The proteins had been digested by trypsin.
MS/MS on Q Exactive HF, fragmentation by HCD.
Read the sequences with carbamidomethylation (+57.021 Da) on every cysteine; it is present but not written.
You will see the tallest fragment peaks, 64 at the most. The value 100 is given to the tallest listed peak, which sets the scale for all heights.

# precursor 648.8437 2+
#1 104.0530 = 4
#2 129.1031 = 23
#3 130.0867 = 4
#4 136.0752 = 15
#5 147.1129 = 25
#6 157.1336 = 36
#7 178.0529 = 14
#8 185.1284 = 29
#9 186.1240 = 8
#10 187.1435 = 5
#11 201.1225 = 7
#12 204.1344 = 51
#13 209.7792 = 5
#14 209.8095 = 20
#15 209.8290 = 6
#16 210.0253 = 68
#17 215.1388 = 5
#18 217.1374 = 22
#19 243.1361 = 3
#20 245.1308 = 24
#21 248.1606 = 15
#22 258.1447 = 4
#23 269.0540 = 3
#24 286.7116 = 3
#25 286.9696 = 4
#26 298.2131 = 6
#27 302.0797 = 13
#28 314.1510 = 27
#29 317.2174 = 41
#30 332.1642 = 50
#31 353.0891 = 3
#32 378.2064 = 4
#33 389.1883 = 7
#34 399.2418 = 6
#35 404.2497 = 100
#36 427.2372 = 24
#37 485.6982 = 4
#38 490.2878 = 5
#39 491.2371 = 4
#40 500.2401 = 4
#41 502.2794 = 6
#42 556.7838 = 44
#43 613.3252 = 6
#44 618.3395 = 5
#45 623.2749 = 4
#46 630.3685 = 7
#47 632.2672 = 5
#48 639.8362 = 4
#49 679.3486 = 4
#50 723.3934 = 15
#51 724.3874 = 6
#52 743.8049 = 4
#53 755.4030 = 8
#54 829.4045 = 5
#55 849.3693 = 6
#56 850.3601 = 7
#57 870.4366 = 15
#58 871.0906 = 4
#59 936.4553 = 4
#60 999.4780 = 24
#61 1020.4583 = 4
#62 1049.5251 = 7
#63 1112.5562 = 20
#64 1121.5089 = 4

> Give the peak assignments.
- y1 +K, 147.11
- y2 +T, 248.16
- y4 +EL, 490.29
- y5 +Q, 618.34
- y6 +H, 755.40
- y6++, 378.21
- y7 +D, 870.44
- y8 +E, 999.48
- y8++, 500.24
- y9 +L, 1112.56
- y9++, 556.78
- y10++ +L, 613.33
- b2 +AL, 185.13
- b3 +L, 298.21
- b6 +EDH, 679.35
- b9 +QEL, 1049.53
- y1-H2O, 129.10
- y1-NH3, 130.09
- y8-H2O++, 491.24
- a2, 157.13
- prec-H2O++, 639.84

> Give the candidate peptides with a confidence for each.
ALLEDHQELTK (0.99)

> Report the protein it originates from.
GTP diphosphokinase (BSQ49_06605, A0A3S6QPB9, Liquorilactobacillus hordei), residues 570 to 580.

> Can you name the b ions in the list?
b2, b3, b6 and b9.

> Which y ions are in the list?
y1, y2, y4, y5, y6, y7, y8, y9 and y10.

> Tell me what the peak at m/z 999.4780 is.
The m/z 999.4780 peak is y8, meaning the last 8 residues (EDHQELTK), charge 1+.